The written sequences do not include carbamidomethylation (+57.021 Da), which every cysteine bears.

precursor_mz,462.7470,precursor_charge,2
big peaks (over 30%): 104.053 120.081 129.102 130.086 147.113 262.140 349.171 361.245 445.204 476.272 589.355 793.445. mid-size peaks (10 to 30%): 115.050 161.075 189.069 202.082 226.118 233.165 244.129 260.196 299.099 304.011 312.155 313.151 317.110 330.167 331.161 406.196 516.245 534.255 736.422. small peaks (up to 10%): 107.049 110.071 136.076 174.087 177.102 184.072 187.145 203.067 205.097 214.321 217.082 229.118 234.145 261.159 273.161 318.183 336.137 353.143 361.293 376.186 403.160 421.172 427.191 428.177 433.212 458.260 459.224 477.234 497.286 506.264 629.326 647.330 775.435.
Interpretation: MGFIDTIK (confidence 99%)
PTMs: none; Chemical formula: C42H69N9O12S; Calculated monoisotopic mass: 923.4786 Da; Precursor mass error: +0.9 ppm; Matched intensity: 61%; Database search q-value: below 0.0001; Protein match: Phosphate acetyltransferase (pta, A0AAI8MPI6); Position in protein: 1-8; Taxon: Helicobacter cinaedi; Observed mass: 923.479 Da
What each peak is: Imm-M (104.053) | Imm-F (120.081) | y1-H2O (129.102) | y1-NH3 (130.086) | y1 (147.113) | a2 (161.075) | int GF-CO (177.102) | b2 (189.069) | int GF (205.097) | int DT (217.082) | int ID (229.118) | int FI-CO (233.165) | y2 (260.196) | int FI (261.159) | int IDT-H2O (312.155) | int GFI (318.183) | int IDT (330.167) | b3 (336.137) | y3 (361.245) | int FID (376.186) | y4-H2O (458.260) | y4 (476.272) | int FIDT (477.234) | y5 (589.355) | y6 (736.422) | y7-H2O (775.435) | y7 (793.445)

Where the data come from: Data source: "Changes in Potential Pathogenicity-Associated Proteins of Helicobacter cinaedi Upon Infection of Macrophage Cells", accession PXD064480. Biological source: Helicobacter cinaedi CCUG 18818 = ATCC BAA-847. Sample conditions: strain: ATCC BAA-847. Enzyme used for proteolysis: trypsin. Mass spectrometer: Q Exactive HF.